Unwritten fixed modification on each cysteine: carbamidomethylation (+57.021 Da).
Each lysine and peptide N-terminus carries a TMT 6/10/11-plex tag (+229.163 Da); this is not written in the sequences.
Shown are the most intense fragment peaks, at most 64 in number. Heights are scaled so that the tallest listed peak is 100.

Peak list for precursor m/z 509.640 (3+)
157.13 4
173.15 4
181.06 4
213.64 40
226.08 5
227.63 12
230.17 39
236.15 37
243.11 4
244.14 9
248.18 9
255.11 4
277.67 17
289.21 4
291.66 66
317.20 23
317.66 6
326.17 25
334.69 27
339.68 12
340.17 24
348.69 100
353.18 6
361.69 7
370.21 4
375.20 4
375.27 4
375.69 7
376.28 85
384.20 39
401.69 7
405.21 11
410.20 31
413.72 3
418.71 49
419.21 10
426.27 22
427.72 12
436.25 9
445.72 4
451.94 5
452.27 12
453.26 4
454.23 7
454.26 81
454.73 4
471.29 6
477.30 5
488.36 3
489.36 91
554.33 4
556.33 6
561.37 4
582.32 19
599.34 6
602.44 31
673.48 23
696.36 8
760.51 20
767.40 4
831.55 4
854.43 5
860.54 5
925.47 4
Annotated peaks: 376.28 y(1) +K, 489.36 y(2) +I, 602.44 y(3) +I, 673.48 y(4) +A, 760.51 y(5) +S, 831.55 y(6) +A, 317.20 b(1) +S, 454.26 b(2) +H, 227.63 b(2)²⁺, 582.32 b(3) +Q, 291.66 b(3)²⁺, 696.36 b(4) +N, 348.69 b(4)²⁺, 767.40 b(5) +A, 384.20 b(5)²⁺, 854.43 b(6) +S, 427.72 b(6)²⁺, 925.47 b(7) +A, 436.25 b(2)-H2O, 339.68 b(4)-H2O²⁺, 340.17 b(4)-NH3²⁺, 375.20 b(5)-H2O²⁺, 375.69 b(5)-NH3²⁺, 418.71 b(6)-H2O²⁺, 419.21 b(6)-NH3²⁺, 454.23 b(7)-H2O²⁺, 454.73 b(7)-NH3²⁺, 289.21 a(1), 426.27 a(2), 554.33 a(3), 243.11 int(QN), 230.17 cleaved tag
Leading candidate: SHQNASAIIK - 99%
Molecular formula: C61[13C]8H117N17[15N]2O19
Monoisotopic mass: 1525.8982 Da
Matched intensity: 72%
Backbone bonds with an ion: 9 of 9
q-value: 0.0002
Neutral mass: 1525.898 Da

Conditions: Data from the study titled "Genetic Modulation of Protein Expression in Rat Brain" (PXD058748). Source organism: Rattus norvegicus. Conditions of this sample: material: whole brain. Proteins were digested with trypsin. Mass spectrometer: Orbitrap Fusion. Fragmentation method: HCD.